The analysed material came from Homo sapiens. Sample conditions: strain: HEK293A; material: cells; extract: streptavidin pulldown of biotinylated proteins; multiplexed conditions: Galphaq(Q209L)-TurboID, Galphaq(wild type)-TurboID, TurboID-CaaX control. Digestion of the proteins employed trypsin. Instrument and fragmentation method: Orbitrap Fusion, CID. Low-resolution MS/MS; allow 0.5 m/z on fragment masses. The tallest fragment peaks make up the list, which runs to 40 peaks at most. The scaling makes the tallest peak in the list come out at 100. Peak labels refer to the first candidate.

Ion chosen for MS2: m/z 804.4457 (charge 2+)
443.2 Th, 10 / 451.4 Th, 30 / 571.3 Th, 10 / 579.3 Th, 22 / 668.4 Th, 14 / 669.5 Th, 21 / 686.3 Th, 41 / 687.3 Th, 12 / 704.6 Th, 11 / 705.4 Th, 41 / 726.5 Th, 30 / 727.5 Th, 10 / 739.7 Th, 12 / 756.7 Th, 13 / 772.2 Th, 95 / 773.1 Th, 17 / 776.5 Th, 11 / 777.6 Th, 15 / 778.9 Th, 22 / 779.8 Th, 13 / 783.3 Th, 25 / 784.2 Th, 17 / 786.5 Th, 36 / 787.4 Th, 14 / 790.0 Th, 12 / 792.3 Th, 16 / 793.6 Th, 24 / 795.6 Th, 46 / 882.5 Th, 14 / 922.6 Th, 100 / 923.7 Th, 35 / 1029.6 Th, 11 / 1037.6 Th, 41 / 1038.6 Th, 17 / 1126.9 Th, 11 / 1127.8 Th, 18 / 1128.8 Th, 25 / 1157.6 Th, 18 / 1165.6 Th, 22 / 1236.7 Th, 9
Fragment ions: 443.2 b5, 451.4 y1, 571.3 b6, 579.3 y2, 668.4 b7-H2O, 669.5 y9 2+, 686.3 b7, 687.3 b7 isotope, 705.4 y10 2+, 726.5 y3, 727.5 y3 isotope, 783.3 b8, 795.6 prec-H2O 2+, 882.5 b9, 922.6 y5, 923.7 y5 isotope, 1029.6 b10, 1037.6 y6, 1038.6 y6 isotope, 1157.6 b11, 1165.6 y7, 1236.7 y8
Top hit: AQATAQDPVFQK[TMTpro] (0.99)
Modifications: a TMTpro tag on K12 | Theoretical neutral mass: 1606.8640 Da | Mass error: +8.0 ppm | Explained intensity: 60% | Backbone bonds with an ion: 10 of 11 | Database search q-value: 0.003 | Organism: Homo sapiens | Measured neutral mass: 1606.877 Da | Order not shown by the fragments: A1-Q2